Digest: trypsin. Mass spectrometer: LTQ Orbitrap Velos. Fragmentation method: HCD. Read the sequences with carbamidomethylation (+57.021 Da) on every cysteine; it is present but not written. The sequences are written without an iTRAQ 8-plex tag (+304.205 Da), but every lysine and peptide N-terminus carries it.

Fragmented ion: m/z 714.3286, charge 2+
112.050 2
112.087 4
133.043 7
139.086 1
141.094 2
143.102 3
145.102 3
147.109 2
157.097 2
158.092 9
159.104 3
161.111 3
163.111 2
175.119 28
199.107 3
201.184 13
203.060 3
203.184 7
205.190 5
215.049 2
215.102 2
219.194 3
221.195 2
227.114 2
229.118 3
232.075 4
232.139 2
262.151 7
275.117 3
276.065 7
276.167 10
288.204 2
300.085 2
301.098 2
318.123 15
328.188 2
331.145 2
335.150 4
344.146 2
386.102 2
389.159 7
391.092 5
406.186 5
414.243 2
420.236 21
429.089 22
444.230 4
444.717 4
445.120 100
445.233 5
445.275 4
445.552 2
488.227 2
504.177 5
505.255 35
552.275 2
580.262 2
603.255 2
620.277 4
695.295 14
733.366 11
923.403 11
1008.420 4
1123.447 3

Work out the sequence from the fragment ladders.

The precursor appears at m/z 714.3286 with charge 2+; its neutral mass is 1426.643 Da.

From a start of water plus a proton (19.018), the y ions read from the C-terminal end:
y1 175.119: +156.101 = R
y2 335.150: +160.031 = C(+57.02)
y3 406.186: +71.036 = A
y4 505.255: +99.069 = V
y5 620.277: +115.022 = D
y6 733.366: +113.089 = L/I
y8 1008.420: +275.054 = a gap, perhaps C(+57.02) + D
MH+ - last y ion: 419.23 = D with the terminal +304.21

b ions in order from the N-terminus, measured from a proton (1.007):
b1 420.236: +419.229 = D with the terminal +304.21
b2 580.262: +160.026 = C(+57.02)
b3 695.295: +115.033 = D
b5 923.403: +228.108 = a gap, perhaps D + L/I, or E + V, or M + P

Record: peptide DCDLDVACR, matched; mass 1426.649 Da, calculated. The ladders do not distinguish L from I.

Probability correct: 0.99
Fragment assignments:
* 112.087 = R-NH3 immonium
* 133.043 = C(cam) immonium
* 158.092 = y1-NH3
* 175.119 = y1
* 318.123 = y2-NH3
* 328.188 = LDV internal
* 331.145 = VAC internal
* 335.150 = y2
* 344.146 = DLD internal
* 389.159 = y3-NH3
* 406.186 = y3
* 420.236 = b1
* 488.227 = y4-NH3
* 504.177 = CDLD internal
* 505.255 = y4
* 552.275 = a2
* 580.262 = b2
* 603.255 = y5-NH3
* 620.277 = y5
* 695.295 = b3
* 733.366 = y6
* 923.403 = b5
* 1008.420 = y8